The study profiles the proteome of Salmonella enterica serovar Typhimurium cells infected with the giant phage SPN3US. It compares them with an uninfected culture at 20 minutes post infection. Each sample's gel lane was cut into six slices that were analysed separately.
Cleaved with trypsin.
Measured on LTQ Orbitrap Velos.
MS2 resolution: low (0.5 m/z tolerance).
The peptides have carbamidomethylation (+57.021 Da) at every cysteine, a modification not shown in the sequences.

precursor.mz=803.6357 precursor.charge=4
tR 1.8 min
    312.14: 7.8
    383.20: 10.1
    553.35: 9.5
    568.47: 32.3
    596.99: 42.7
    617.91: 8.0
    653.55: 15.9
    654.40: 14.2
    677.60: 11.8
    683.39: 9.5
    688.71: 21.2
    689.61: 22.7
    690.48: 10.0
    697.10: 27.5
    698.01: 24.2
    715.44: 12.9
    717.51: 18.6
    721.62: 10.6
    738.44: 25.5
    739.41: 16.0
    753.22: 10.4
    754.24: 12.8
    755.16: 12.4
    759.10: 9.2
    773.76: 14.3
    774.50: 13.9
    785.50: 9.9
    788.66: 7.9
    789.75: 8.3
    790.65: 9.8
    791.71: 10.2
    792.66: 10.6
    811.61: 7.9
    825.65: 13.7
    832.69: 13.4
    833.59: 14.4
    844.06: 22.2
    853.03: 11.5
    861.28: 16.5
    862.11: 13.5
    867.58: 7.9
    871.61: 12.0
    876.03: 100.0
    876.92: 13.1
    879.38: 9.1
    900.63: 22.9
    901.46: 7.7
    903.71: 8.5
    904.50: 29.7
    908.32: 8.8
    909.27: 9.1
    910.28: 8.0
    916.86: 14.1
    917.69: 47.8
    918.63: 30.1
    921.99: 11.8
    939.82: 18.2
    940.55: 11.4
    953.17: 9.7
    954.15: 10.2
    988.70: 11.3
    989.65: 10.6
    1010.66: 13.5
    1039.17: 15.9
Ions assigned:
| m/z | ion |
|---|---|
| 568.47 | y12++ |
| 596.99 | y13++ +G |
| 833.59 | y17++ |
| 954.15 | y20++ +AGI |
| 853.03 | b19++ |
| 1010.66 | b21++ +LW(+15.99) |
| 1039.17 | b22++ +G |
First choice: TAGSSGANPFACIAAGIASLW(+15.99)GPAHGGANEAALK - 0.35